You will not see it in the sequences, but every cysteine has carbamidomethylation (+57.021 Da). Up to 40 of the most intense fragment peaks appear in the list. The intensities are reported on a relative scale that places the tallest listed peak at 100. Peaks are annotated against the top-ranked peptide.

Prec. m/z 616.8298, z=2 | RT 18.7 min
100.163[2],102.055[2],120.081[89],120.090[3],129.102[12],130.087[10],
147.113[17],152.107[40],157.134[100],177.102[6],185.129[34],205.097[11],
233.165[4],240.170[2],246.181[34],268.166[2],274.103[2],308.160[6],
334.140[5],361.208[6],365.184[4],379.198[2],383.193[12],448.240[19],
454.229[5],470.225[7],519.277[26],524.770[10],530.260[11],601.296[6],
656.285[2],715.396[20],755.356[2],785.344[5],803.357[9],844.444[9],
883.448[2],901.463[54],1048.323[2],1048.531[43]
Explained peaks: y1 +K = 147.113; y2 +V = 246.181; y3 +D = 361.208; y4 +S = 448.240; y5 +A = 519.277; y6 +K[+68.0262] = 715.396; y7 +E = 844.444; y8 +G = 901.463; y9 +F = 1048.531; y9^2+ = 524.770; b2 +AI = 185.129; y1-H2O = 129.102; y1-NH3 = 130.087; y8-H2O = 883.448; a2 = 157.134; int FG-CO = 177.102; int FG = 205.097; int K[+68.0262]A-CO = 240.170; int K[+68.0262]A = 268.166; int ASD = 274.103; int FGE = 334.140; int GEK[+68.0262]-H2O = 365.184; int GEK[+68.0262] = 383.193; int GEK[+68.0262]A = 454.229; int K[+68.0262]ASD = 470.225; int FGEK[+68.0262] = 530.260; immonium E = 102.055; immonium F = 120.081
Candidate: AIFGEK[+68.0262]ASDVK
How sure: 99%
Precursor error: +0.2 ppm; Share of listed intensity explained: 87%; Cleavages seen: 9 of 10; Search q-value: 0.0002; Source protein: DNA-directed RNA polymerase subunit beta (rpoB, P0A8V4); Protein's organism: Escherichia coli; Precursor neutral mass: 1231.645 Da

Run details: Taxon: Escherichia coli. The sample: material: whole-cell protein; genotype: wild type; extract: crotonyl-lysine peptide enrichment. Proteolytic enzyme: trypsin. Spectra were recorded on Q Exactive using HCD fragmentation.